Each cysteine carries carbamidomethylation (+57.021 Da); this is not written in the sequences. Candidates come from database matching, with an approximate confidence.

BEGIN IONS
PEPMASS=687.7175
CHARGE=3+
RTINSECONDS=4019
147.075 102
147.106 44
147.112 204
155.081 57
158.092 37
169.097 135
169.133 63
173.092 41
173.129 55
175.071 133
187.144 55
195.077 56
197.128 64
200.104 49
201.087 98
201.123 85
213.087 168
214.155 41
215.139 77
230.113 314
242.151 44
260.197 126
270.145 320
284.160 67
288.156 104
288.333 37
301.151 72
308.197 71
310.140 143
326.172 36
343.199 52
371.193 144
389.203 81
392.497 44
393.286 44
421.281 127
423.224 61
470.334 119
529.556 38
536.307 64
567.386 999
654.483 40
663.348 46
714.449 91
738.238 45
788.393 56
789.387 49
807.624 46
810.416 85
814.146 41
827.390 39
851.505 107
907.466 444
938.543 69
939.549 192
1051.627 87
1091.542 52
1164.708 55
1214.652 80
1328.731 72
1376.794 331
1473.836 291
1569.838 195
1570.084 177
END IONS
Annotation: 147.075 [a2]; 147.112 [y1]; 169.097 [internal AP]; 173.129 [internal SL-CO]; 175.071 [b2]; 187.144 [y3++]; 197.128 [internal LT-H2O]; 200.104 [internal QA]; 201.123 [internal SL]; 213.087 [internal PD]; 215.139 [internal LT]; 230.113 [internal TQ]; 260.197 [y2]; 270.145 [b3-H2O]; 288.156 [b3]; 301.151 [internal TQA]; 308.197 [internal PPL]; 310.140 [internal PPD]; 326.172 [internal PDL]; 343.199 [internal LTQ]; 371.193 [b4-H2O]; 389.203 [b4]; 421.281 [internal PPLI]; 423.224 [internal PPDL]; 470.334 [y4]; 536.307 [internal PPDLL]; 567.386 [y5]; 663.348 [internal PDLLSH]; 714.449 [y6]; 851.505 [y7]; 938.543 [y8]; 1051.627 [y9]; 1164.708 [y10]; 1376.794 [y12]; 1473.836 [y13]
Best hit: SSLTQAPPDLLSHFPPLIK
Chance of being right: 0.99
Also possible: none close
Precursor error: +0.0 ppm; Share of listed intensity explained: 68%; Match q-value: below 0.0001; Organism: Schistosoma mansoni; Neutral mass: 2060.131 Da; Residues whose order the peaks leave open: Q5-A6, P8-D9

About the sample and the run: The analysed material came from Schistosoma mansoni. Conditions of this sample: material: esophageal fragment; time: adult, 45 days after mouse infection. Peptides were generated by digestion with trypsin.